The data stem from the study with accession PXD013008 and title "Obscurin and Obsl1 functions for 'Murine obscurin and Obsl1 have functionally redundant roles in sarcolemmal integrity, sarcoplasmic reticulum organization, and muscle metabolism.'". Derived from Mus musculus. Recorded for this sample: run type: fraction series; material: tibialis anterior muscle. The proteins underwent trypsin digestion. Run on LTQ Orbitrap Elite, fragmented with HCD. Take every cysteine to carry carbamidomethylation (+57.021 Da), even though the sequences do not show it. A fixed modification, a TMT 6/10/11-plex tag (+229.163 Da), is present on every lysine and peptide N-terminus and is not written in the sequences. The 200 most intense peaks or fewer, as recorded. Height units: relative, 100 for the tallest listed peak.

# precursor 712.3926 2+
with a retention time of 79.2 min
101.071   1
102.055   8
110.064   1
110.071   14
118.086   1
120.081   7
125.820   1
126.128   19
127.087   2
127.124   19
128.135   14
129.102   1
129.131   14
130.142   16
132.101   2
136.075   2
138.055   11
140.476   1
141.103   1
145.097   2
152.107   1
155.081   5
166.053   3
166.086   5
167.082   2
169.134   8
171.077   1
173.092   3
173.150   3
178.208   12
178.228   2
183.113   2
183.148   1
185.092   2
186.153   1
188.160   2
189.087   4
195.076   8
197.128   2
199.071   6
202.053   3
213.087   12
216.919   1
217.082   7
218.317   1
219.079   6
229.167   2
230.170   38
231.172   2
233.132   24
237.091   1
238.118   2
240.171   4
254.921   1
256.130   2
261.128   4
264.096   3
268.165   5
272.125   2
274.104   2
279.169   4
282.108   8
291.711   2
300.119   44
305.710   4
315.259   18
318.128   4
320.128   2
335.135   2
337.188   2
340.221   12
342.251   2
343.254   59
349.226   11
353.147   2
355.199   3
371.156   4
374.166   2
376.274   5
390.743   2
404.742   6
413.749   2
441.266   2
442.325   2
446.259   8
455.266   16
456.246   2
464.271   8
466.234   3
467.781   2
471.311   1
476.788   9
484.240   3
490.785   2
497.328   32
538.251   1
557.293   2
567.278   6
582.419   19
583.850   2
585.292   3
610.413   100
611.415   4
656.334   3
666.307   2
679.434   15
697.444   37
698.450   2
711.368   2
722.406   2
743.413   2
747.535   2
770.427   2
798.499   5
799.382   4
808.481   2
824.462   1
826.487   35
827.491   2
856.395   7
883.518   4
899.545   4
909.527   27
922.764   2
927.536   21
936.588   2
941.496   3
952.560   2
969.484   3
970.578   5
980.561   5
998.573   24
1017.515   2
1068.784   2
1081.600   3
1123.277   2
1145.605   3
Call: LPGISETAM(ox)IF
Confidence in the match: 99%
Mods: oxidation on M9 | Molecular formula: C62[13C]4H107N12[15N]O19S | Calculated mass: 1422.7631 Da | Mass error: +5.3 ppm | Explained intensity: 69% | Bond coverage: 9 of 10 | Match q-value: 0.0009 | Protein's organism: Mus musculus | Measured neutral mass: 1422.771 Da | Peptide ends: one end was not made by the enzyme
Annotation: 610.413: b4 | 343.254: b1 | 300.119: int. SET-18 | 230.170: whole tag | 697.444: b5 | 826.487: b6 | 497.328: b3 | 909.527: b7-18 | 998.573: b8 | 233.132: int. M(ox)I-28 | 927.536: b7 | 582.419: a4 | 127.124: reporter | 126.128: reporter | 315.259: a1 | 130.142: reporter | 679.434: b5-18 | 128.135: reporter | 129.131: reporter | 102.055: Imm-E | 217.082: int. SE | 120.081: Imm-F | 219.079: int. AM(ox) | 199.071: int. SE-18 | 980.561: b8-18 | 268.165: int. PGI | 970.578: a8 | 166.086: y1 | 155.081: int. PG | 899.545: a7 | 279.169: y2 | 261.128: int. M(ox)I | 189.087: int. SE-28 | 318.128: int. SET | 611.415: b4 M+1 | 484.240: int. PGISE | 355.199: int. PGIS | 1145.605: b9 | 173.092: int. TA | 585.292: int. PGISET | 808.481: b6-18 | 231.172: whole tag M+1 | 698.450: b5 M+1 | 127.087: int. PG-28 | 827.491: b6 M+1 | 320.128: int. TAM(ox) | 145.097: int. TA-28